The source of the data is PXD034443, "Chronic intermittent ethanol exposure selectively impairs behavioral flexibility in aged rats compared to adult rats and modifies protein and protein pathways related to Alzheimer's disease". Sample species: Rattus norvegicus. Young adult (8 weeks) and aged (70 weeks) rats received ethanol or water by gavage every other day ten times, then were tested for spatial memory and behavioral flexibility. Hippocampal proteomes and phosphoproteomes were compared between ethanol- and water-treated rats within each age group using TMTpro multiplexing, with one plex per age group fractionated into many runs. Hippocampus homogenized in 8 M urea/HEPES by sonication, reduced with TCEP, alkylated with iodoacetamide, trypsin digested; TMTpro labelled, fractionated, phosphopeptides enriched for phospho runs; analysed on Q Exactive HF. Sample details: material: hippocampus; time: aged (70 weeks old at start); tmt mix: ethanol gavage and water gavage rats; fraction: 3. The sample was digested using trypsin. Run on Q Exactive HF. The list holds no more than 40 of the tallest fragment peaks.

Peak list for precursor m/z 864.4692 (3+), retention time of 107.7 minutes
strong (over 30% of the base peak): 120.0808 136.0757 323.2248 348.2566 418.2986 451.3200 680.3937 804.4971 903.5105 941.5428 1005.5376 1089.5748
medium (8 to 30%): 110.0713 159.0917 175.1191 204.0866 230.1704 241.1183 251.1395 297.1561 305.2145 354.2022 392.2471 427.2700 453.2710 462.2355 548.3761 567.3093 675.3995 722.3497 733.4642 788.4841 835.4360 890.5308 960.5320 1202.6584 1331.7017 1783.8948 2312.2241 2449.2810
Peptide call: (tmtpro)-LQELDGELEAALGLLDAIM(ox)TR (prob. 0.99)
Modified residues: a TMTpro tag on the N-terminus and oxidation on M19
Monoisotopic mass: 2590.3849 Da
Error: +0.4 ppm
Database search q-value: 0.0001
Precursor neutral mass: 2590.386 Da
Peaks accounted for:
b7 1089.5748
y9 1005.5376
y9-CH4SO 941.5428
b1 418.2986
b5 903.5105
b6 960.5320
b4 788.4841
b8 1202.6584
y6 722.3497
b9 1331.7017
y7 835.4360
whole tag 305.2145
y1 175.1191
b3 675.3995